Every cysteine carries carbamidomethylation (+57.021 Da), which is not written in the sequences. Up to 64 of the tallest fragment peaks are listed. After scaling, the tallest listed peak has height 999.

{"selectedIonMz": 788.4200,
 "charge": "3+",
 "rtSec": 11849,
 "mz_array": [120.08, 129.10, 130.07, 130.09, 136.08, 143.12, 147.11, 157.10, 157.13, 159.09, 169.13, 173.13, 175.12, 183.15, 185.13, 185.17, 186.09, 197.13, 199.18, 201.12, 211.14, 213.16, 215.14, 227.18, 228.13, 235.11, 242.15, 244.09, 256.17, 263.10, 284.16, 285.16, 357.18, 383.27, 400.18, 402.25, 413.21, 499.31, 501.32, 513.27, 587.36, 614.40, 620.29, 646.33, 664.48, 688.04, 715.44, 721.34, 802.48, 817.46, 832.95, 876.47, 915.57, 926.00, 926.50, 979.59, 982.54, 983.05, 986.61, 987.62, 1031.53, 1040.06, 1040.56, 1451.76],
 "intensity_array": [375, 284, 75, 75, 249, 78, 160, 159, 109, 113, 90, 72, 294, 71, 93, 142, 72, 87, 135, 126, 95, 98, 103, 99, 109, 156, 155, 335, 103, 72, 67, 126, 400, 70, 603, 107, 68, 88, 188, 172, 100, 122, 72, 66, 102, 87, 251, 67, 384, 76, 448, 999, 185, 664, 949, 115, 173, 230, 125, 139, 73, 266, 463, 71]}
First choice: (+43.01)-LQDLVSPVYSYLWTRPAVGR
Match probability: 90%
Elemental formula: C109H167N29O30
Theoretical neutral mass: 2362.2434 Da
Mass error: -2.2 ppm
Matched intensity: 63%
Bonds covered: 8 of 19
From protein: Nondiscriminating glutamyl-tRNA synthetase EARS2, mitochondrial (EARS2, Q5JPH6)
Location: 413-432
Taxon: Homo sapiens
Ion assignments: a1 (129.10) | imm(Y) (136.08) | b1 (157.10) | imm(W) (159.09) | int. PV-CO (169.13) | y1 (175.12) | int. LV-CO (185.17) | int. PV (197.13) | int. LV (213.16) | int. AVG (228.13) | int. QD (244.09) | int. VSP (284.16) | b2 (285.16) | int. QDL (357.18) | b3 (400.18) | y4 (402.25) | b4 (513.27) | y14++ (832.95) | y15++ (876.47) | y16++ (926.00) | y16++ M+1 (926.50) | y17++ (982.54) | y17++ M+1 (983.05) | y18-NH3++ (1031.53) | y18++ (1040.06) | y18++ M+1 (1040.56) | y12-NH3 (1451.76)

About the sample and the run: The sample material stems from Homo sapiens. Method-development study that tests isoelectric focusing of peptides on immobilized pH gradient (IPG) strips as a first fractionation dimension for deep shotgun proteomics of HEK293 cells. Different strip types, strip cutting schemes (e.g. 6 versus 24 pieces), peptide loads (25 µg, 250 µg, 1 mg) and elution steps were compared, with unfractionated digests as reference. The proteins underwent trypsin digestion. Fragmentation: HCD.